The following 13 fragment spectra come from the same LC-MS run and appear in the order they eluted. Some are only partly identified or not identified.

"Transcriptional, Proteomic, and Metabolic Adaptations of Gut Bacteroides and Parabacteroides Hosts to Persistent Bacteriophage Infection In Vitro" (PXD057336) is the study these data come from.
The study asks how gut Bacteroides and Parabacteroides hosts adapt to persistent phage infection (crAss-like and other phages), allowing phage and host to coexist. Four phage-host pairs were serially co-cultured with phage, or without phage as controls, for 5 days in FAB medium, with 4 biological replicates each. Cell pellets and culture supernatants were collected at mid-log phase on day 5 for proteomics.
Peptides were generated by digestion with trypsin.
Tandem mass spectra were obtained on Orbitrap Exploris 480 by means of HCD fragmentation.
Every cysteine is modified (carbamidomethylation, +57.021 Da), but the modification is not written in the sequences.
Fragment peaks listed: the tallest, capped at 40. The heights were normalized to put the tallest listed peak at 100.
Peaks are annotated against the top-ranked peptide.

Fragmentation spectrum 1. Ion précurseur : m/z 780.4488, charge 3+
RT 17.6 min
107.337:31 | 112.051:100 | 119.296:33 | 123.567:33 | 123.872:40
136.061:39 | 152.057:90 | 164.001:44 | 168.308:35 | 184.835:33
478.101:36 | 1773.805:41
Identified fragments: no ion series assigned
Matches: unidentified

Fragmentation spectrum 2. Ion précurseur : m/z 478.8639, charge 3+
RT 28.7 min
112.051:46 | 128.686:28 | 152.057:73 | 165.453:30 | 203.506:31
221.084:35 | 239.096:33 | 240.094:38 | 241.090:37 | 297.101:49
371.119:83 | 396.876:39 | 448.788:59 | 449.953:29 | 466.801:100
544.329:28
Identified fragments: no ion series assigned
Matches: unidentified

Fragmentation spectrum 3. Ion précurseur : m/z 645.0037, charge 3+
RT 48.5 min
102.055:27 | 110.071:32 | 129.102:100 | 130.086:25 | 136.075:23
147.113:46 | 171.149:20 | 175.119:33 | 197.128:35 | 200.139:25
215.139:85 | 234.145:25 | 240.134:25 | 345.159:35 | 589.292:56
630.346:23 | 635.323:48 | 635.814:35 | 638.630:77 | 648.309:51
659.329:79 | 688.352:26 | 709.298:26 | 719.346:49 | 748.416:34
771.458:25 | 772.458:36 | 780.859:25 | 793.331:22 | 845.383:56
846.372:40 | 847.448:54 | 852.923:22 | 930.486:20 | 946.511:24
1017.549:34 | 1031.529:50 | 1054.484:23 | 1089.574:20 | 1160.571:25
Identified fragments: no ion series assigned
Matches: not identified
A peptide near this m/z would explain some peaks: ICAVKAPGFGDR/2 at m/z 645.83, with y1 175.119, b3 345.159, y6 648.309, y7 719.346, y8 847.448, y9 946.511, y10 1017.549

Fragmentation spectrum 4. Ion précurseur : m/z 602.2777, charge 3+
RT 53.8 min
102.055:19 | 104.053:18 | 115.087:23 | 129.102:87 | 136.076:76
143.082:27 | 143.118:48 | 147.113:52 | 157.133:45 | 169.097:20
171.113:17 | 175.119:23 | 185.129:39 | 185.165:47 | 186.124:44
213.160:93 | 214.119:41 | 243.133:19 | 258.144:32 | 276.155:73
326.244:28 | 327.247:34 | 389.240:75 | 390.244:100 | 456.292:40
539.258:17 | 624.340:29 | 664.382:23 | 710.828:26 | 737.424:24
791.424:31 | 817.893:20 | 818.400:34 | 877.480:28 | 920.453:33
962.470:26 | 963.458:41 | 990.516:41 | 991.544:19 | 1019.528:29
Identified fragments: y1 +K 147.113, y5 624.340, y6 +I 737.424, b2 +VN 214.119, y1-H2O 129.102, a2 186.124, E immonium 102.055, M immonium 104.053, Y immonium 136.076
Matches:
#1 VNTEMM[Oxidation]NTMIYDKAK | long shot
#2 VNTEMMNTM[Oxidation]IYDKAK | long shot
#3 VNTEM[Oxidation]MNTMIYDKAK | long shot

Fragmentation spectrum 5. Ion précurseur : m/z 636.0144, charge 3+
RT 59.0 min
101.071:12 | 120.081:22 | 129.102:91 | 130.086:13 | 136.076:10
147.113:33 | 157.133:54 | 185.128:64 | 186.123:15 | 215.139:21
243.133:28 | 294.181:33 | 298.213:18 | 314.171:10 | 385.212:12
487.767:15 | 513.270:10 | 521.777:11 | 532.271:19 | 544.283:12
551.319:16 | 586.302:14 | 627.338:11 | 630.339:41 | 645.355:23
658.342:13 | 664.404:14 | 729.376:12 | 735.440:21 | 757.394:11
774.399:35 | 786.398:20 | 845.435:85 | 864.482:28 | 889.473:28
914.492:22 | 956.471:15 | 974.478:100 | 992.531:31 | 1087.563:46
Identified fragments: y1 +K 147.113, y2 +F 294.181, y5 +SAV 551.319, y6 +L 664.404, y7 +A 735.440, y8 +E 864.482, y9 +Q 992.531, y17++ 889.473, b2 +KG 186.123, b6 658.342, b7 +A 729.376, b8 +G 786.398, b9 +K 914.492, b10++ +Q 521.777, b11++ +E 586.302, b15++ 757.394, y1-H2O 129.102, y1-NH3 130.086, y9-H2O++ 487.767, b10-NH3++ 513.270, p-NH3+++ 630.339, LEA internal 314.171, Q immonium 101.071, F immonium 120.081
Matches:
#1 KGETLEAGKQEALSAVFK | near certain
Matched intensity: 49%; Cleavages seen: 13 of 17
Likely co-fragmented peptide: ALIEAELEQQK/2 at m/z 636.35, with b2 185.128, b3 298.213, y4 532.271, b6 627.338, y5 645.355, y6 774.399, y7 845.435, y8 974.478, y9 1087.563

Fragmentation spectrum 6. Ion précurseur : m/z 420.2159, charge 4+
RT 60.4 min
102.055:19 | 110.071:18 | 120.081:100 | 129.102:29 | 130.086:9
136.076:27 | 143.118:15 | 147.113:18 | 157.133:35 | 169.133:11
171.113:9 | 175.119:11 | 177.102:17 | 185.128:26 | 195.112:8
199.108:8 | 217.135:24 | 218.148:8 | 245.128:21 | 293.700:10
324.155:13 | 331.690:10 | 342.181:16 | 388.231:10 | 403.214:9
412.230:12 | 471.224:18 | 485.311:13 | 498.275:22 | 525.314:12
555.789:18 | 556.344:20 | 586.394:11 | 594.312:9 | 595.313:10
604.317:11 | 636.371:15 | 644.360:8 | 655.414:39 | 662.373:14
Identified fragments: no ion series assigned
Matches: no reliable match

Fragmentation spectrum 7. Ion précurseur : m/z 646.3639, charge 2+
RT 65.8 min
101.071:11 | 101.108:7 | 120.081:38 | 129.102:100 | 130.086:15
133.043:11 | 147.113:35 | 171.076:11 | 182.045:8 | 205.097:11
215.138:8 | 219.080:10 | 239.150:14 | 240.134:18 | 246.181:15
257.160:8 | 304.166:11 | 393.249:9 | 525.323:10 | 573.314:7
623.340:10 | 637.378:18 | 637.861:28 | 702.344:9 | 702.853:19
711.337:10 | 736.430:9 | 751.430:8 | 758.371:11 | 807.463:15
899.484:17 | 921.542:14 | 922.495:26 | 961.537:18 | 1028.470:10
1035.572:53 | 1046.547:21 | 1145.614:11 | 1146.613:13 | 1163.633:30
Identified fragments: y1 +K 147.113, y2 +V 246.181, y3 +F 393.249, y5 +TE 623.340, y6 +L 736.430, y7 +A 807.463, y8 +D 922.495, y9 +L 1035.572, y10 +Q 1163.633, b2 +KQ 257.160, b8 899.484, b9 +F 1046.547, b10 +V 1145.614, b10++ 573.314, y1-H2O 129.102, y1-NH3 130.086, y10-NH3 1146.613, b2-H2O 239.150, b2-NH3 240.134, a1 101.108, p-NH3++ 637.861, LT internal 215.138, Q immonium 101.071, F immonium 120.081
Matches:
#1 KQLDALTEFVK | near certain
Matched intensity: 73%; Cleavages seen: 9 of 10

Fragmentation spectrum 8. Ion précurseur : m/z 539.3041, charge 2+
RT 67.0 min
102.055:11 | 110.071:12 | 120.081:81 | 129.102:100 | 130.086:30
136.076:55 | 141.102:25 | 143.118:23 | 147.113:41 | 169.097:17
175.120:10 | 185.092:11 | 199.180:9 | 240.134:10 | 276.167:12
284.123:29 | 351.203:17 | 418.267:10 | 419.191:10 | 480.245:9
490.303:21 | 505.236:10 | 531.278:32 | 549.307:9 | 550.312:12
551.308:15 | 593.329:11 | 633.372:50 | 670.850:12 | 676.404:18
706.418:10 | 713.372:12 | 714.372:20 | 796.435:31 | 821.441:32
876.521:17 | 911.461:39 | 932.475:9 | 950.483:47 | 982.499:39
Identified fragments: y1 +K 147.113, b7 713.372, y1-H2O 129.102, y1-NH3 130.086, a2 143.118, F immonium 120.081
Matches:
#1 AVDSIINFAK | long shot
#2 GAKGIDEIFK | long shot

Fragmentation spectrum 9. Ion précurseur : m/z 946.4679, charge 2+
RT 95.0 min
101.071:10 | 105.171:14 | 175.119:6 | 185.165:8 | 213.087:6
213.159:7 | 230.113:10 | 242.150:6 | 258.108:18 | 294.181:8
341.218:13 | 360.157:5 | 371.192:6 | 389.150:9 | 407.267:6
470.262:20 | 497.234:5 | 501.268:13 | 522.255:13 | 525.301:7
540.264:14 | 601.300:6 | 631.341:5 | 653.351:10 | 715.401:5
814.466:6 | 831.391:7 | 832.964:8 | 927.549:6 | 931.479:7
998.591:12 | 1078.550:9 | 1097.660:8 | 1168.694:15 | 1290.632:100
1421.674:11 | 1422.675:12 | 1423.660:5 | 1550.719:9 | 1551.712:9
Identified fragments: no ion series assigned
Matches: no confident match
A peptide near this m/z would explain some peaks: VLQEMPDFSNVVEEVR/2 at m/z 945.96, with y1 175.119, b2 213.159, b3 341.218, b4 470.262, b5 601.300, y5 631.341, y8 931.479, y9 1078.550, y11 1290.632, y12 1421.674, y13 1550.719

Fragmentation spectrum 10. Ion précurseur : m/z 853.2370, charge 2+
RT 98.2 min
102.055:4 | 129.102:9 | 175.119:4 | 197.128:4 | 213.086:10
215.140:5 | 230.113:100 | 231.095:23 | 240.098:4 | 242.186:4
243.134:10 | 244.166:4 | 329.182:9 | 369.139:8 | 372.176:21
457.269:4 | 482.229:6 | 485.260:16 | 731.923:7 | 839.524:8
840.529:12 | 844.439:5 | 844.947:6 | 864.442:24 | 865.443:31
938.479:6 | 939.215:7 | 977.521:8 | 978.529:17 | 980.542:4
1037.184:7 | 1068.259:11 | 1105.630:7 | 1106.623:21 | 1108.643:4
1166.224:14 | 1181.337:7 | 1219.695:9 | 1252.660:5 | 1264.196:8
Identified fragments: no ion series assigned
Matches: no reliable match
A peptide near this m/z would explain some peaks: IEELIKLPYLANMR/2 at m/z 851.98, with y1 175.119, b2 243.134, b3 372.176, b4 485.260, b7 839.524, y7 864.442, y8 977.521

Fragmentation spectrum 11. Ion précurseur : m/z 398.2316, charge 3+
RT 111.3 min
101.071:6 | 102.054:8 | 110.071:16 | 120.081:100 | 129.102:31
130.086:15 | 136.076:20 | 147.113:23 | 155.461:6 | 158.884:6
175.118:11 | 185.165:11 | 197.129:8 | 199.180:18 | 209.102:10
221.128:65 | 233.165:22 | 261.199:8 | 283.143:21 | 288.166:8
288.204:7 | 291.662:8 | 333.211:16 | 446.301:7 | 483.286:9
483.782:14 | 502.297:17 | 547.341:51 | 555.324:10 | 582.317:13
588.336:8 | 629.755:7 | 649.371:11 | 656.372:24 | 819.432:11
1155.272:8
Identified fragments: no ion series assigned
Matches: no confident match

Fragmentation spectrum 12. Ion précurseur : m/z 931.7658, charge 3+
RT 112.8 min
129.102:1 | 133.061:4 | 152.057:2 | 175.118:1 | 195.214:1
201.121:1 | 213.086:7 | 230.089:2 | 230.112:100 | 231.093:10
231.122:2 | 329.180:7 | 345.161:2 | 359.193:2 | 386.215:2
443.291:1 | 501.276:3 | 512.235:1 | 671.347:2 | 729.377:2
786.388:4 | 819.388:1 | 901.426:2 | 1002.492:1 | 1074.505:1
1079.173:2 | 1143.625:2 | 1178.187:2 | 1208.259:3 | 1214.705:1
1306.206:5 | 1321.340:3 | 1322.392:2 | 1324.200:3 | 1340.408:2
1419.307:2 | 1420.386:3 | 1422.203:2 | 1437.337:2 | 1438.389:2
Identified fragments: no ion series assigned
Matches: unassigned

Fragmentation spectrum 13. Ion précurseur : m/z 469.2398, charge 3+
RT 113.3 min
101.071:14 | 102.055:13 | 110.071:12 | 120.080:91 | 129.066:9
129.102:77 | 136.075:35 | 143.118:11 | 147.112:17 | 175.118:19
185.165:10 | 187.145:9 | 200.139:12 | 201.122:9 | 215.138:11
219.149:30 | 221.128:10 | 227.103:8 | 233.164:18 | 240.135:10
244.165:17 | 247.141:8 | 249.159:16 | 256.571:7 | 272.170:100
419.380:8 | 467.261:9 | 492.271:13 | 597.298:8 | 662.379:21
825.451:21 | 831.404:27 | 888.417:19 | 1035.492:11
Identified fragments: no ion series assigned
Matches: no peptide assigned